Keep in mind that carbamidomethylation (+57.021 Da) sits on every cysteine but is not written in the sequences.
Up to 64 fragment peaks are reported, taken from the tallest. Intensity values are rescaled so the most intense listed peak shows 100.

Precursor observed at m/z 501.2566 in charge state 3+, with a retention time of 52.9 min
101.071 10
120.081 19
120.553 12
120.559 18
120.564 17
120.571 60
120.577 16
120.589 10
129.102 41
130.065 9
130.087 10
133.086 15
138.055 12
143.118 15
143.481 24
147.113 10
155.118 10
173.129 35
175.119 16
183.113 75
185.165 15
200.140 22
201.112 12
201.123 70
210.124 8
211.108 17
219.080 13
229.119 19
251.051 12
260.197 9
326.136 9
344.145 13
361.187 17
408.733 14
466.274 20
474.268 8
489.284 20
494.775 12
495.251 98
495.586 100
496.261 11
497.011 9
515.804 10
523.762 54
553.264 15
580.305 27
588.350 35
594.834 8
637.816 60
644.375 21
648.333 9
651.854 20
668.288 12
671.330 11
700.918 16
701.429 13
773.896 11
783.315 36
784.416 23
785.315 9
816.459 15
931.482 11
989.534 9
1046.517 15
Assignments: none
Candidate peptides: none found

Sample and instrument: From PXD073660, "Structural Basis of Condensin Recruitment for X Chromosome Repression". Species of origin: Caenorhabditis elegans. Sample conditions: treatment: BS3 cross-linking; dose: 0.5 mM BS3; extract: in-gel trypsin digest of cross-linked bands. Digestion of the proteins employed trypsin. Note that the instrument was Orbitrap Ascend.